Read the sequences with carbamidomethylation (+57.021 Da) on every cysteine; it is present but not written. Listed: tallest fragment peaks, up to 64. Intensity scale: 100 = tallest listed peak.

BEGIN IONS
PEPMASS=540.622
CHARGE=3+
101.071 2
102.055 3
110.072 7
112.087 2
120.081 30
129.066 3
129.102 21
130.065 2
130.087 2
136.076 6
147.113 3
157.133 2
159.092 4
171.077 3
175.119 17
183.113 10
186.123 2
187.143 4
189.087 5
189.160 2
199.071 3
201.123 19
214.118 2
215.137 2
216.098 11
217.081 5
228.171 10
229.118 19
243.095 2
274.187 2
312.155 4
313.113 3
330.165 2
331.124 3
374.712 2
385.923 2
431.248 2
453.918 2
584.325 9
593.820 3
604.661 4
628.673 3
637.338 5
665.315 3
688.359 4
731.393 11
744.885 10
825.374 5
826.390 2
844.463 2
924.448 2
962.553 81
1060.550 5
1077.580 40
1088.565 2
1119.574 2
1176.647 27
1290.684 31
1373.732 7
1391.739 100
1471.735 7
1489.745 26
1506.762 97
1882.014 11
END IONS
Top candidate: IDTNVDTLFGNRVR (firm, 99%)
PTMs: none | Calculated mass: 1618.8427 Da | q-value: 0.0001 | Protein match: Apolipoprotein Bb, tandem duplicate 1 isoform X1 (apobb.1, A0A8M2B7H0) | Position in protein: 1542-1555 | Organism: Danio rerio | Residues the ladder does not order: T7-L8, F9-R12
Matched peaks: y1 175.119, y2 274.187, y6^2 374.712, y8 962.553, y9 1077.580, y10 1176.647, y11 1290.684, y12 1391.739, y13 1506.762, b2 229.118, b3 330.165, y5-17 584.325, y6-17 731.393, y9-17 1060.550, y11-17^2 637.338, y12-18 1373.732, y13-17 1489.745, y13-18^2 744.885, b3-18 312.155, a2 201.123, internal-NV-28 186.123, internal-TL-28 187.143, internal-DT-28 189.087, internal-DT-18 199.071, internal-NV 214.118, internal-TL 215.137, internal-TN 216.098, internal-DT 217.081, internal-DTN-18 313.113, internal-DTN 331.124, R-17 immonium 112.087, F immonium 120.081

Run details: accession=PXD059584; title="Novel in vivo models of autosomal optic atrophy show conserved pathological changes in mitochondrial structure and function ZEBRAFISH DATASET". Source organism: Danio rerio. Conditions of this sample: material: larval heads. Cleaved with trypsin. The spectra were recorded on Q Exactive. The peak lists were processed by MaxQuant, which moves fragments of known charge to their 1+ m/z.